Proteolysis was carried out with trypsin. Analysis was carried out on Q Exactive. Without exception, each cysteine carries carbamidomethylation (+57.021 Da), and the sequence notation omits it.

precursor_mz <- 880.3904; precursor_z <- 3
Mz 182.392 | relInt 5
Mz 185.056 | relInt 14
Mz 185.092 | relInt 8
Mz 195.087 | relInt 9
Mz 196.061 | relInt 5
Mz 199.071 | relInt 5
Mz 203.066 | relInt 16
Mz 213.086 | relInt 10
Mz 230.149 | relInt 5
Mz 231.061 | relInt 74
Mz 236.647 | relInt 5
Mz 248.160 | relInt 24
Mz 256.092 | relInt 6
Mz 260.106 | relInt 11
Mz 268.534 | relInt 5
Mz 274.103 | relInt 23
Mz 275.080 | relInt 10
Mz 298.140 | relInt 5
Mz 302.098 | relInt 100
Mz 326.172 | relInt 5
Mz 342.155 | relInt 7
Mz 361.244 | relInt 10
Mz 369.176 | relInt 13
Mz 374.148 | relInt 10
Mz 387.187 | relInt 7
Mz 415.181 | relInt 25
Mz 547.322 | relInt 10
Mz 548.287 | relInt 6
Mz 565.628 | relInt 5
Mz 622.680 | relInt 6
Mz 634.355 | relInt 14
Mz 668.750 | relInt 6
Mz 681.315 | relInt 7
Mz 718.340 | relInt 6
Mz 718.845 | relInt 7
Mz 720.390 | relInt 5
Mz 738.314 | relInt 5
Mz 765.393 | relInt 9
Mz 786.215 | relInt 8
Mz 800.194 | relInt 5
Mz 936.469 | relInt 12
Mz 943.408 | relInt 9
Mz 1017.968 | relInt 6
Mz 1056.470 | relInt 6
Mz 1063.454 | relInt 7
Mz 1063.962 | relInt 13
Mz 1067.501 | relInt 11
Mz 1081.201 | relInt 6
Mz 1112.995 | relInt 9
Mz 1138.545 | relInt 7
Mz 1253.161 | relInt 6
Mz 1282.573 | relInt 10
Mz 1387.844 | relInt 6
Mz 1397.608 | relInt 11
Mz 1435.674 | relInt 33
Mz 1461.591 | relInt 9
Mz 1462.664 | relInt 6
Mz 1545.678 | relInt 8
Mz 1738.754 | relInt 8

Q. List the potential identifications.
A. DDAIVCNIGHFDCEIDMSWLTK (99%)

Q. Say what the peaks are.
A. 195.09: internal GH | 203.07: a2 | 230.15: y2-H2O | 231.06: b2 | 248.16: y2 | 260.11: internal VC | 274.10: a3 | 275.08: internal CN | 302.10: b3 | 342.16: internal GHF | 361.24: y3 | 374.15: internal VCN | 387.19: a4 | 415.18: b4 | 547.32: y4 | 634.36: y5 | 765.39: y6 | 1063.45: y17^2 | 1063.96: y17^2 iso1 | 1113.00: y18^2 | 1282.57: y10 | 1397.61: y11 | 1738.75: y14

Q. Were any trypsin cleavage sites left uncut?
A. No missed sites.

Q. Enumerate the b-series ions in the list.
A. b2, b3 and b4.

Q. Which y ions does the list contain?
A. y2, y3, y4, y5, y6, y10, y11, y14, y17 and y18.

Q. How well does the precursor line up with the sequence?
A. Computed m/z 880.3907, giving -0.3 ppm error.